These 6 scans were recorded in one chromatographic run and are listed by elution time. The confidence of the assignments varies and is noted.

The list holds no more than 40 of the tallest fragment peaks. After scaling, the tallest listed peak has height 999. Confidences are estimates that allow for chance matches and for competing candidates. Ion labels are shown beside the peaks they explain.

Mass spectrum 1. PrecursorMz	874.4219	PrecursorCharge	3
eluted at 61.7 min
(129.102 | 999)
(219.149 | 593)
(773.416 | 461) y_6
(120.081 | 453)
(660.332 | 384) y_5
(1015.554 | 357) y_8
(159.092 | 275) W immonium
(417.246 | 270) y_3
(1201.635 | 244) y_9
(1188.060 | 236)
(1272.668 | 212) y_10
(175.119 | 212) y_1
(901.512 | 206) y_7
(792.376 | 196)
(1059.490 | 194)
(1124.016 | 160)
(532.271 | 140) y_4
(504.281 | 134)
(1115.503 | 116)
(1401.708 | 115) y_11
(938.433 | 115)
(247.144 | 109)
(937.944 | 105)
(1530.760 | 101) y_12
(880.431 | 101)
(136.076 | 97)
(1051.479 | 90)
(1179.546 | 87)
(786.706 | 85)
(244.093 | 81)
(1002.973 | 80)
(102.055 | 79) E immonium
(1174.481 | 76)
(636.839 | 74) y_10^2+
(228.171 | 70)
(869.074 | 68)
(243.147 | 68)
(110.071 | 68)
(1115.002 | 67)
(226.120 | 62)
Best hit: AIKENEEM(ox)QEEAWNKIQDLER isolated at M+2 (fairly high)
Monoisotopic mass: 2618.2282 Da

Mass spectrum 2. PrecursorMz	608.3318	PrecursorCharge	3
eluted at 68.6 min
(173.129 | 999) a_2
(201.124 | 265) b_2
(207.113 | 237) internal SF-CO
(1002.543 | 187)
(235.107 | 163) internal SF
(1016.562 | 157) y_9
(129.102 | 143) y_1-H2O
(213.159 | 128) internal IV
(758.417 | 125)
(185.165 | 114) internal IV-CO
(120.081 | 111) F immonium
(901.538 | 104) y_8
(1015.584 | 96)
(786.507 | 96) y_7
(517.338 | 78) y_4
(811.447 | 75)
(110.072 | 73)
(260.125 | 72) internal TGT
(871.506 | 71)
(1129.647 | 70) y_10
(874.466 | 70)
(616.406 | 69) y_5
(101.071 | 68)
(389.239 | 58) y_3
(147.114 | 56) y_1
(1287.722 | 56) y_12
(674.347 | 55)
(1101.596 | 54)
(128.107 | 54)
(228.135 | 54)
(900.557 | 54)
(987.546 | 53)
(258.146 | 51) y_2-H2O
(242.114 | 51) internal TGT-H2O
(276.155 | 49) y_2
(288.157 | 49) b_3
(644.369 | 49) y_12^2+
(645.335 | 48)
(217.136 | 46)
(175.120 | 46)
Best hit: TVSFTGTIDN(deam)GIVKLEK (fairly high)
Monoisotopic mass: 1821.9724 Da

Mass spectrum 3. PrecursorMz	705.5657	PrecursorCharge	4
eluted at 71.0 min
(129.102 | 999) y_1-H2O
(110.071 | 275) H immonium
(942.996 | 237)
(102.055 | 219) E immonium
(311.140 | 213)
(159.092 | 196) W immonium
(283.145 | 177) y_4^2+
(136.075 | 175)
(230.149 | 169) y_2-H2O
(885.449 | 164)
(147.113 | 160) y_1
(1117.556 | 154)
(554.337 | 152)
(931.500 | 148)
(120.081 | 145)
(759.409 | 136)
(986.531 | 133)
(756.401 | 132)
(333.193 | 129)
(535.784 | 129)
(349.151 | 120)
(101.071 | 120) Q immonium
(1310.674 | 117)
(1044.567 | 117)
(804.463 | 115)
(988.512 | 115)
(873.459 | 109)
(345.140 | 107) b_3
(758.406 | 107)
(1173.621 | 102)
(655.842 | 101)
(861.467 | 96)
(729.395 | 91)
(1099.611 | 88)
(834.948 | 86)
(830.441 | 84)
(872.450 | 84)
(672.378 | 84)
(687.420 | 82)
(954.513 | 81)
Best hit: TNEIQNVAMHDGEMQVAEEQMWTK (low)

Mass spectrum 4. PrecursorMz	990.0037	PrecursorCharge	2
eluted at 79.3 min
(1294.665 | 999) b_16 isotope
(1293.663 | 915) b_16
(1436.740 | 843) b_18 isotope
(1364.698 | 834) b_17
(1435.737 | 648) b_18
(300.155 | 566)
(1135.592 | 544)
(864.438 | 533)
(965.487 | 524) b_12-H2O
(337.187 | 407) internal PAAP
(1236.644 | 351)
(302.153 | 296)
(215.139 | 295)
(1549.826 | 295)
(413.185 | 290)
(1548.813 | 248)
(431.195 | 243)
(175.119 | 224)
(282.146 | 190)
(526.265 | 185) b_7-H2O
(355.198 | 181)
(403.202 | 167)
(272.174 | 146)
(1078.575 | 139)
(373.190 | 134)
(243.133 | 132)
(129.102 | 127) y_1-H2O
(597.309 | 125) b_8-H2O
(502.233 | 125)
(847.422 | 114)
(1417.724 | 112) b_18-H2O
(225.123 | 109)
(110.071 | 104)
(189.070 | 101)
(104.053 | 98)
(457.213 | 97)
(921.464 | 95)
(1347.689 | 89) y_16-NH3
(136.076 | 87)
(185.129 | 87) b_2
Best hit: LAGSGSAAAEPAAAAPAAPSAAAK (very low); alternatively M(ox)PALNSLTIAEMKVMASR (very low)
The evidence is split between these peptides.

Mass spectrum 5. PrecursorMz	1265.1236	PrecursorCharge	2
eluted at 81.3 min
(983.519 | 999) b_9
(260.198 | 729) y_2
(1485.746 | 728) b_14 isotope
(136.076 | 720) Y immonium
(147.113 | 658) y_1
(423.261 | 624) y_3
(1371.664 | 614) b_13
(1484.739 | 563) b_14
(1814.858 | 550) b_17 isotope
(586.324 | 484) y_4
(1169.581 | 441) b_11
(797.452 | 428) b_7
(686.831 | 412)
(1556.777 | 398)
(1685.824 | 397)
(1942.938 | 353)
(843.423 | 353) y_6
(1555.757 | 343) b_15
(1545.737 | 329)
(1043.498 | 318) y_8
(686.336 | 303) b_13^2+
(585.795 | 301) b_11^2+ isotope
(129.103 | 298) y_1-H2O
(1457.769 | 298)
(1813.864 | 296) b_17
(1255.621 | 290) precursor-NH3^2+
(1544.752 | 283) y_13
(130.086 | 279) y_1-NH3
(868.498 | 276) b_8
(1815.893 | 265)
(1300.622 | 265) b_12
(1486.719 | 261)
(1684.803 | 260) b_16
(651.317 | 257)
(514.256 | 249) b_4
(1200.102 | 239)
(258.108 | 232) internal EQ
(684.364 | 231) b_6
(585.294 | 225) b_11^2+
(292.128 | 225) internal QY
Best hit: EIRN(deam)VAIADGEMAIAEEQYYIK isolated at M+2 (fairly high)
Monoisotopic mass: 2526.2312 Da

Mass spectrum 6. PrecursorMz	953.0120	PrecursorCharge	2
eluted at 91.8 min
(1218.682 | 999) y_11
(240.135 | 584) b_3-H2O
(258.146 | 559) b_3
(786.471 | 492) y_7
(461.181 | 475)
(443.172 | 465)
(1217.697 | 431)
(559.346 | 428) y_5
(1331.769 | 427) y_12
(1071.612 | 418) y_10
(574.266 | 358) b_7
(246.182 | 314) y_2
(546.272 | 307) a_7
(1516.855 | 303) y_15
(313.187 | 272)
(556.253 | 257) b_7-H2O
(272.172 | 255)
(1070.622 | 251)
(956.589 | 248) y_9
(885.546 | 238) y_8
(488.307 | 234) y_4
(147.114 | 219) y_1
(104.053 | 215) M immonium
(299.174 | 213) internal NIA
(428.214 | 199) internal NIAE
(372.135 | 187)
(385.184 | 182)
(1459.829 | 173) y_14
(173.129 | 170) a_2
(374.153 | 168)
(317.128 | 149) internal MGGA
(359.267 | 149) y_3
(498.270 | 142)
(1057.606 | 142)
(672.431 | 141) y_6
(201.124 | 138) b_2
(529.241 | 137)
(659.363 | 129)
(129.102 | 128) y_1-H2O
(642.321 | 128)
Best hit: ISGMGGAIFN(deam)AVNIAEIVK (high)
Monoisotopic mass: 1904.0077 Da

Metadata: Cell pellets lysed in SDT buffer, FASP digestion with trypsin; nanoLC on C18 (100 min gradient) coupled to an Orbitrap Elite, data-dependent top 10 HCD MS/MS. The proteins underwent trypsin digestion. The instrument was LTQ Orbitrap Elite, and the fragmentation method was HCD.